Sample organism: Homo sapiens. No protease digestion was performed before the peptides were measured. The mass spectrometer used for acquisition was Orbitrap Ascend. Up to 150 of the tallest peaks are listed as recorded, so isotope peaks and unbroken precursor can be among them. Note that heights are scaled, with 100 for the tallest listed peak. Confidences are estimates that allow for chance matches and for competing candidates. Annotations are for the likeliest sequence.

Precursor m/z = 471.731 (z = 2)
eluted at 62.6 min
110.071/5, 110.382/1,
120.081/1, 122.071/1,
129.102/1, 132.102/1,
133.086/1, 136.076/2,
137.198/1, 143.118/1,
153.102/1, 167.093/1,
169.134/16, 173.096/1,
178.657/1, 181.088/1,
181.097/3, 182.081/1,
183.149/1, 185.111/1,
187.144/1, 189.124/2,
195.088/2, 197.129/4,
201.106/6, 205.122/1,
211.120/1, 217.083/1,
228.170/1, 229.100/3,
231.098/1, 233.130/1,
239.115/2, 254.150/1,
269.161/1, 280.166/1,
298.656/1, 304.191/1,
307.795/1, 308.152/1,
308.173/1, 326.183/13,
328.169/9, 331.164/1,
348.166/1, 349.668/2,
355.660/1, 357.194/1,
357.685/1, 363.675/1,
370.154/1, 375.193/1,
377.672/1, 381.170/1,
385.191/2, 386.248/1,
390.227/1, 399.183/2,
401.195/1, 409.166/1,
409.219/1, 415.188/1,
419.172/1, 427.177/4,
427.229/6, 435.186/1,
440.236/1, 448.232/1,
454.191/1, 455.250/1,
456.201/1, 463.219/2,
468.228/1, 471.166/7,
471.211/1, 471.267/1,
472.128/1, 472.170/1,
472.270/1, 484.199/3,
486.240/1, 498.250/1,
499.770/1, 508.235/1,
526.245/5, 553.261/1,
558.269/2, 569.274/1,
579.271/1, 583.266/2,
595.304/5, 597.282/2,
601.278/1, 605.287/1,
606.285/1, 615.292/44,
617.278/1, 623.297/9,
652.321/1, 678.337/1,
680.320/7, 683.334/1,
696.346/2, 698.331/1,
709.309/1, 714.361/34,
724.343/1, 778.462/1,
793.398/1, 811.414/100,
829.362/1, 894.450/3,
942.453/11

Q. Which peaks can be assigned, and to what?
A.
| m/z | ion |
|---|---|
| 110.071 | immonium H |
| 132.102 | y1 |
| 167.093 | internal HG-CO |
| 169.134 | internal PV-CO |
| 189.124 | y2 |
| 195.088 | internal HG |
| 197.129 | internal PV |
| 201.106 | a2 |
| 211.120 | internal TH-CO |
| 229.100 | b2 |
| 239.115 | internal TH |
| 254.150 | internal PVG |
| 308.152 | y6++ |
| 308.173 | y3-H2O |
| 326.183 | y3 |
| 328.169 | b3 |
| 357.194 | a4 |
| 357.685 | y7++ |
| 370.154 | internal MTH |
| 377.672 | b7++ |
| 385.191 | b4 |
| 409.219 | y4-H2O |
| 427.177 | internal GMTH |
| 427.229 | y4 |
| 463.219 | precursor-NH3++ |
| 486.240 | internal PVGMT |
| 558.269 | y5 |
| 597.282 | y6-H2O |
| 615.292 | y6 |
| 617.278 | b6 |
| 623.297 | internal PVGMTH |
| 696.346 | y7-H2O |
| 714.361 | y7 |
| 793.398 | y8-H2O |
| 811.414 | y8 |
| 942.453 | precursor |

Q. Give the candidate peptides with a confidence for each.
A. MPVGMTHGL - firm